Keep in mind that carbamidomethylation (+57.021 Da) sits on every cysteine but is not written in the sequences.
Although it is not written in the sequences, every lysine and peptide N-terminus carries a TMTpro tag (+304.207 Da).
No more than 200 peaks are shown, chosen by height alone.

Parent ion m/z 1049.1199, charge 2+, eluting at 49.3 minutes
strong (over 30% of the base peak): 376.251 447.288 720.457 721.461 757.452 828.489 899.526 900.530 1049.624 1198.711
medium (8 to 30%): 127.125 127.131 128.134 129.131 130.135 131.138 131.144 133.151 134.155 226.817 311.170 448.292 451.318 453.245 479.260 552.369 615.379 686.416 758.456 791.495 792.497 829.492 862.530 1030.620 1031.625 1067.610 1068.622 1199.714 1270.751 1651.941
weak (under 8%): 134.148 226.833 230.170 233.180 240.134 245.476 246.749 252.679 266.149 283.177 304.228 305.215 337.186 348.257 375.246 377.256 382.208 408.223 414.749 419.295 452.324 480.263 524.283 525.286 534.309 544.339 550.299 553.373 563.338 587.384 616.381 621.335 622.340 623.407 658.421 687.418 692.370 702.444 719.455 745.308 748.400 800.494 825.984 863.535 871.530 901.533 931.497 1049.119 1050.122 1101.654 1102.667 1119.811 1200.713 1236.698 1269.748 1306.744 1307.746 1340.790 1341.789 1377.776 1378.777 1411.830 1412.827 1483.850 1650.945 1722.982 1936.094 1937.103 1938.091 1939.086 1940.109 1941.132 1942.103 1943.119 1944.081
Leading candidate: AAPAAAAAPAPAAAPATK
Confidence in the match: high, 99%
Modifications: only the fixed ones; Formula: C82[13C]14H159N21[15N]4O26; Theoretical neutral mass: 2096.2239 Da; Error: +0.6 ppm; Share of listed intensity explained: 85%; Bond coverage: 16 of 17; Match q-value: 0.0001; Protein's organism: Bdellovibrio bacteriovorus; Observed mass: 2096.225 Da; Residues whose order the peaks leave open: P11-A12
Annotated peaks: reporter ion 127.125, reporter ion 127.131, reporter ion 128.134, reporter ion 129.131, reporter ion 130.135, reporter ion 131.138, reporter ion 131.144, reporter ion 133.151, reporter ion 134.148, reporter ion 134.155, internal APA 240.134, internal PAP 266.149, tag ion 305.215, internal APAA 311.170, internal APAP 337.186, a1 348.257, b1 376.251, b1 isotope 377.256, internal PAAAA 382.208, internal PAPAA 408.223, a2 419.295, b2 447.288, b2 isotope 448.292, y1 451.318, y1 isotope 452.324, internal PAAAAA 453.245, internal PAPAAA 479.260, internal PAPAAA isotope 480.263, b3 544.339, y2 552.369, y2 isotope 553.373, a4 587.384, b4 615.379, b4 isotope 616.381, y3 623.407, a5 658.421, b5 686.416, b5 isotope 687.418, y4-H2O 702.444, y4 720.457, y4 isotope 721.461, b6 757.452, b6 isotope 758.456, y5 791.495, y5 isotope 792.497, a7 800.494, y16²⁺ 825.984, b7 828.489, b7 isotope 829.492, y6 862.530, y6 isotope 863.535, a8 871.530, b8 899.526, b8 isotope 900.530, b8 2nd isotope 901.533, y8 1030.620, y8 isotope 1031.625, precursor²⁺ 1049.119, b10 1067.610, b10 isotope 1068.622, y9 1101.654, y10 1198.711, y10 isotope 1199.714, y10 2nd isotope 1200.713, y11 1269.748, y11 isotope 1270.751, b13 1306.744, b13 isotope 1307.746, y12 1340.790, y12 isotope 1341.789, b14 1377.776, b14 isotope 1378.777, y13 1411.830, y13 isotope 1412.827, y16 1650.945

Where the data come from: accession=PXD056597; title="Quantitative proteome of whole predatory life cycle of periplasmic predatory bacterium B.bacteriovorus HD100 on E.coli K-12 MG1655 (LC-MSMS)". Sample source (organism): Bdellovibrio bacteriovorus HD100. The sample: strain: HD100 and K-12 MG1655; material: cell pellet; genotype: wild type; medium: Ca/HEPES buffer. Enzyme: trypsin. The experiment used Orbitrap Fusion Lumos as its mass spectrometer.